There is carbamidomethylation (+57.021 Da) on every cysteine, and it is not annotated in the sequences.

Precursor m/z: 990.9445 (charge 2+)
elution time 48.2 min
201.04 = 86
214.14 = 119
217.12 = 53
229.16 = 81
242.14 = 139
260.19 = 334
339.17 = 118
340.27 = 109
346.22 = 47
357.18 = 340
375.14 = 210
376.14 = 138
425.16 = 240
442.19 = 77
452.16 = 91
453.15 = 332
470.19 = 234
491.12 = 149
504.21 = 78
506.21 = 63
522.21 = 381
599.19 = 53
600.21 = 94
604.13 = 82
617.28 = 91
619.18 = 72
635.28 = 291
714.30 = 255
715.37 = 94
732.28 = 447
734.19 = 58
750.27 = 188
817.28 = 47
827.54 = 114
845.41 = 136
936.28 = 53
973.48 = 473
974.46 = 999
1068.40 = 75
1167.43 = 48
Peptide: ALSEEGVEVMAMDIDEDK 0.60
Fragment matches:
619.18 → y5
506.21 → y4
734.19 → y6
936.28 → y8

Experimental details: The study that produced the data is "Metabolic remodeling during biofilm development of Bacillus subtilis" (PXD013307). The sample originates from Bacillus subtilis subsp. subtilis NCIB 3610 = ATCC 6051 = DSM 10. Sample details: strain: NCIB 3610; material: pellicle biofilm cells; time: 28 h. Proteolysis was carried out with trypsin. For these spectra the fragmentation method was HCD. Fragment tolerance: 0.5 m/z.